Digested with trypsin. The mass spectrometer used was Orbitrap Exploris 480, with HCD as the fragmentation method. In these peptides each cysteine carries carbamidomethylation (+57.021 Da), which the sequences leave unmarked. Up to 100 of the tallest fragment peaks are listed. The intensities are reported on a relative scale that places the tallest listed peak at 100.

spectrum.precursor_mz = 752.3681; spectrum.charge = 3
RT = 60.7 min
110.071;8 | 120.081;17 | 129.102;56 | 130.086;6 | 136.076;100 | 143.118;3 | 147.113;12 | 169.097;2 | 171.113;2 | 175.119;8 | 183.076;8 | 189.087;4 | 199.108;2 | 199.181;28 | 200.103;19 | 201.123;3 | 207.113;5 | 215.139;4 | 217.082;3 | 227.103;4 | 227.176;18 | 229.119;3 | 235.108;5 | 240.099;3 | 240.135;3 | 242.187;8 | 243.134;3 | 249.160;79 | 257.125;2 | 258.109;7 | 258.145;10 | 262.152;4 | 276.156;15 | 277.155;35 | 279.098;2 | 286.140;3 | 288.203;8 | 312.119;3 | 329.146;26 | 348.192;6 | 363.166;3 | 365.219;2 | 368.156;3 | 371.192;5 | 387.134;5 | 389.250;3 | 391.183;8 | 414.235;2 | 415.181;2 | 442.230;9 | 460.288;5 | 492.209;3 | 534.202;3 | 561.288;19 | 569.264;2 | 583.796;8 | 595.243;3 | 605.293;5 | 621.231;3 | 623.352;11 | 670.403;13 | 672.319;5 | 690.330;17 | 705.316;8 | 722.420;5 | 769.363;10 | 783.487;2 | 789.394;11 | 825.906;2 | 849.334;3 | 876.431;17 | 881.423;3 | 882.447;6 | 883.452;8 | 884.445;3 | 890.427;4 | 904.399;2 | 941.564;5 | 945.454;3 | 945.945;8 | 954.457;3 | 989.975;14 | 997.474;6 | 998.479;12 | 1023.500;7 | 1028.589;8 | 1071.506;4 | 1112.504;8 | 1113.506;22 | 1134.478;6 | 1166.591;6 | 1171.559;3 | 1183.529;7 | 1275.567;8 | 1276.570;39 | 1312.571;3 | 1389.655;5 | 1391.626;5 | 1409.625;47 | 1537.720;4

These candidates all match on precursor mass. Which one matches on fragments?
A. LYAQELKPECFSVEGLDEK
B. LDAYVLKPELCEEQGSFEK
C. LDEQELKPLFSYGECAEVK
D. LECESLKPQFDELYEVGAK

The answer is A. Compare the matched b and y ions: 22 for A, 4 for B, 3 for C and 4 for D.

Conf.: near certain, 99%
Identified fragments:
| m/z | ion |
|---|---|
| 147.113 | y1 +K |
| 276.156 | y2 +E |
| 391.183 | y3 +D |
| 561.288 | y5 +GL |
| 690.330 | y6 +E |
| 789.394 | y7 +V |
| 876.431 | y8 +S |
| 1023.500 | y9 +F |
| 1183.529 | y10 +C |
| 1312.571 | y11 +E |
| 1409.625 | y12 +P |
| 705.316 | y12^2 |
| 1537.720 | y13 +K |
| 769.363 | y13^2 |
| 825.906 | y14^2 +L |
| 890.427 | y15^2 +E |
| 954.457 | y16^2 +Q |
| 989.975 | y17^2 +A |
| 1071.506 | y18^2 +Y |
| 277.155 | b2 +LY |
| 348.192 | b3 +A |
| 605.293 | b5 +QE |
| 129.102 | y1-18 |
| 130.086 | y1-17 |
| 258.145 | y2-18 |
| 672.319 | y6-18 |
| 1391.626 | y12-18 |
| 881.423 | y15-18^2 |
| 945.454 | y16-18^2 |
| 945.945 | y16-17^2 |
| 249.160 | a2 |
| 143.118 | internal GL-28 |
| 171.113 | internal GL |
| 199.108 | internal PE-28 |
| 200.103 | internal AQ |
| 201.123 | internal VE-28 |
| 207.113 | internal YA-28 |
| 215.139 | internal EL-28 |
| 227.103 | internal PE |
| 229.119 | internal VE |
| 235.108 | internal YA |
| 240.099 | internal QE-18 |
| 242.187 | internal LK |
| 243.134 | internal EL |
| 258.109 | internal QE |
| 286.140 | internal VEG |
| 329.146 | internal AQE |
| 363.166 | internal YAQ |
| 371.192 | internal QEL |
| 387.134 | internal PEC |
| 415.181 | internal EGLD |
| 442.230 | internal AQEL |
| 492.209 | internal YAQE |
| 534.202 | internal PECF |
| 621.231 | internal PECFS |
| 120.081 | imm F |
| 136.076 | imm Y |
Another precursor seems to contribute: ILYDDCVYATLR (2+), giving y1 175.119, b2 227.176, y2 288.203, y3 389.250, y4 460.288, y5 623.352, y6 722.420, y7 882.447, y8 997.474, y9 1112.504, y10 1275.567